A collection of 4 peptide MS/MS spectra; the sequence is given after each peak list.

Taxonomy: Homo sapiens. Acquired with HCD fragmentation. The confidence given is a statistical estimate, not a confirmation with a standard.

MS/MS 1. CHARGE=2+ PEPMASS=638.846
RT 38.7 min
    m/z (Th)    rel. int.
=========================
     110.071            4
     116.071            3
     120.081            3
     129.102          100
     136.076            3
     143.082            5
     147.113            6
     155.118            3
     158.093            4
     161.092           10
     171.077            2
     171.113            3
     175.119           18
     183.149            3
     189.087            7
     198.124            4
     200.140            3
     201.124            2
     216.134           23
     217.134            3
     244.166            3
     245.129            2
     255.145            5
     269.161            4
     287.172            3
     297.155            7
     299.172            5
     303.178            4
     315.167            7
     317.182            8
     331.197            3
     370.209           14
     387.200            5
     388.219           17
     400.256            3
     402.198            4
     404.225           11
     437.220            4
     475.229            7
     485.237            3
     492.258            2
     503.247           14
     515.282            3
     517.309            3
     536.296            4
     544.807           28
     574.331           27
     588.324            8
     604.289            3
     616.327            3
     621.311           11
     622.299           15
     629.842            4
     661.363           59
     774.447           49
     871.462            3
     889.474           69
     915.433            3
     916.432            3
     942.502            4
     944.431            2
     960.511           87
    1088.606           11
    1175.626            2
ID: TSKADLSGITGAR
P(correct): 0.99
Calculated monoisotopic mass: 1275.6783 Da
Bonds covered: 11 of 12
Assignments: {"y1-NH3": 158.093, "a2": 161.092, "b2-H2O": 171.077, "internal GI": 171.113, "y1": 175.119, "b2": 189.087, "internal SK-H2O": 198.124, "internal KA": 200.140, "internal LS": 201.124, "internal SK": 216.134, "internal SKA-H2O": 269.161, "internal SKA": 287.172, "b3-H2O": 299.172, "y3": 303.178, "internal KAD": 315.167, "b3": 317.182, "b4-H2O": 370.209, "y4-NH3": 387.200, "b4": 388.219, "internal SKAD": 402.198, "y4": 404.225, "b5-H2O": 485.237, "b5": 503.247, "y5": 517.309, "y11-NH3(2+)": 536.296, "y11(2+)": 544.807, "y6": 574.331, "y12(2+)": 588.324, "b6": 616.327, "prec-H2O(2+)": 629.842, "y7": 661.363, "y8": 774.447, "y9-H2O": 871.462, "y9": 889.474, "y10-H2O": 942.502, "y10": 960.511, "y11": 1088.606}

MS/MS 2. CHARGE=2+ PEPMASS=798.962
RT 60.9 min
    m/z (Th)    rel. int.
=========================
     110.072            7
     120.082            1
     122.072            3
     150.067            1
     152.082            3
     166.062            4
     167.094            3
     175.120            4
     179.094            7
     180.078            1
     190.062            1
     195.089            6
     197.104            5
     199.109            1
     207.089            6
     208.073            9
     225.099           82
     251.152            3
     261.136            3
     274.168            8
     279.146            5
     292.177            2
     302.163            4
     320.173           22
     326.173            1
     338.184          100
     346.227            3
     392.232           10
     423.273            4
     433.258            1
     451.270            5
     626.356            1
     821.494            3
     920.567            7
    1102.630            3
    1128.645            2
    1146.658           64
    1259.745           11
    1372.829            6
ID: SHLLPEVFTLATLR
P(correct): 0.90
Calculated monoisotopic mass: 1595.9035 Da
Bonds covered: 6 of 13
Assignments: {"imm. H": 110.072, "imm. F": 120.082, "y1": 175.120, "a2": 197.104, "b2-H2O": 207.089, "b2": 225.099, "internal HL": 251.152, "b3-H2O": 320.173, "internal PEV": 326.173, "b3": 338.184, "a4": 423.273, "b4-H2O": 433.258, "b4": 451.270, "y7": 821.494, "y8": 920.567, "y10-H2O": 1128.645, "y10": 1146.658, "y11": 1259.745, "y12": 1372.829}

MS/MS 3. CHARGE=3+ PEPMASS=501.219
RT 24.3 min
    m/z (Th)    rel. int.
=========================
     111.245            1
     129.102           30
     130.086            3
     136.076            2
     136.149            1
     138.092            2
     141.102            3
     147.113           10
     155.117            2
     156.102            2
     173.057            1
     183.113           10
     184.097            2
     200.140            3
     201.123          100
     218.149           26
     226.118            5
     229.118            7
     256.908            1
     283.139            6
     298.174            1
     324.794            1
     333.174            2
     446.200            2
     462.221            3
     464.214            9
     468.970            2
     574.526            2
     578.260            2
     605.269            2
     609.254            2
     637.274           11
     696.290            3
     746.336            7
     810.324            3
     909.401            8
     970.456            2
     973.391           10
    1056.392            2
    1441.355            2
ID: DLGDKYNSM(ox)EDAK
P(correct): 0.99
Calculated monoisotopic mass: 1500.6402 Da
Bonds covered: 9 of 12
Assignments: {"y1-H2O": 129.102, "y1-NH3": 130.086, "imm. Y": 136.076, "y1": 147.113, "y2-H2O": 200.140, "a2": 201.123, "y2": 218.149, "b2": 229.118, "y3": 333.174, "y4": 462.221, "internal GDKY": 464.214, "y11-CH4SO(2+)": 605.269, "y5": 609.254, "y11(2+)": 637.274, "y6": 696.290, "y7-CH4SO": 746.336, "y7": 810.324, "y8": 973.391}

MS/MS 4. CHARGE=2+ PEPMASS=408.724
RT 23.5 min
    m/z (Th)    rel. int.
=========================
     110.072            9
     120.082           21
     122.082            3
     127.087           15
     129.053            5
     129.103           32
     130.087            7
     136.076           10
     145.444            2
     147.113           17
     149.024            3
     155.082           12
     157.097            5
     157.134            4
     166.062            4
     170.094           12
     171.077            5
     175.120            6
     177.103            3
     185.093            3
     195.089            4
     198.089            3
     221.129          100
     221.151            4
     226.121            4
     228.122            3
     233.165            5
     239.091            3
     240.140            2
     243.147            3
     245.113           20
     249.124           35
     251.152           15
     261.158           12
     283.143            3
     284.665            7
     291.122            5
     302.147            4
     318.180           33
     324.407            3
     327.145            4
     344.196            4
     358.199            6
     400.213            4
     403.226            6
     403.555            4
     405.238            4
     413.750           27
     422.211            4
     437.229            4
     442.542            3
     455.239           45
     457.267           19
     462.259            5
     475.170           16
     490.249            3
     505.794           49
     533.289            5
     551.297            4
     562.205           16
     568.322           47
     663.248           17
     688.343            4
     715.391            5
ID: TFIHGNK
P(correct): 0.98
Calculated monoisotopic mass: 815.4290 Da
Bonds covered: 6 of 6
Assignments: {"imm. H": 110.072, "imm. F": 120.082, "y1-H2O": 129.103, "y1-NH3": 130.087, "y1": 147.113, "internal HG": 195.089, "a2": 221.129, "y4(2+)": 228.122, "y2-H2O": 243.147, "b2": 249.124, "internal IH": 251.152, "y2": 261.158, "y5(2+)": 284.665, "y3": 318.180, "b3-H2O": 344.196, "y6(2+)": 358.199, "prec-NH3(2+)": 400.213, "y4-H2O": 437.229, "y4": 455.239, "y5-NH3": 551.297, "y5": 568.322, "y6": 715.391}